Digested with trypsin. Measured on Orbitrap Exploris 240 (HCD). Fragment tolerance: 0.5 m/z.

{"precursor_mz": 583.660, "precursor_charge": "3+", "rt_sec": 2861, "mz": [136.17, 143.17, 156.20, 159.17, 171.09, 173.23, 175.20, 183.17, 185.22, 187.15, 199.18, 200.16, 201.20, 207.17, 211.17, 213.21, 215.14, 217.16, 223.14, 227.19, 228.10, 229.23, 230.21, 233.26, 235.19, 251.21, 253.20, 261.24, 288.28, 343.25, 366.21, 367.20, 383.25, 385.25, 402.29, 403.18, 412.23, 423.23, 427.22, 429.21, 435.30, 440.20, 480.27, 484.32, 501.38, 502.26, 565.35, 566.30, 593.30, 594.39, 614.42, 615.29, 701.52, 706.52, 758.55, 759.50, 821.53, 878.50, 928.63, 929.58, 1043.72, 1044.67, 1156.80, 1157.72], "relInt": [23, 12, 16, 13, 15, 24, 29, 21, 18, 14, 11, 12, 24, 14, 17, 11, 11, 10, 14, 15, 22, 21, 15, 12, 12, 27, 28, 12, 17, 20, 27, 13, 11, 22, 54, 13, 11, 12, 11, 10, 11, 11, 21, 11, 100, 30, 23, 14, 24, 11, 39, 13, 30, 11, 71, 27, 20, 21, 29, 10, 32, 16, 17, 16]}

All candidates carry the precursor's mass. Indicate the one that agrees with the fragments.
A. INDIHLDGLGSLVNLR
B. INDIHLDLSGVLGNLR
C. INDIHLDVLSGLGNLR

Option A: INDIHLDGLGSLVNLR. Totals of matched b and y ions: 19 for A, 13 for B and 13 for C.

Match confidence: 0.99
Annotation:
ion	m/z
y(1)	175.20
a(2)	200.16
b(2)-NH3	211.17
b(2)	228.10
y(4) 2+	251.21
y(2)	288.28
b(3)	343.25
y(3)-NH3	385.25
y(3)	402.29
y(3) isotope	403.18
y(4)-NH3	484.32
y(4)	501.38
y(4) isotope	502.26
a(5)	565.35
b(5)	593.30
b(5) isotope	594.39
y(5)	614.42
y(5) isotope	615.29
y(6)	701.52
b(6)	706.52
y(7)	758.55
y(7) isotope	759.50
b(7)	821.53
b(8)	878.50
y(9)	928.63
y(9) isotope	929.58
y(10)	1043.72
y(10) isotope	1044.67
y(11)	1156.80
y(11) isotope	1157.72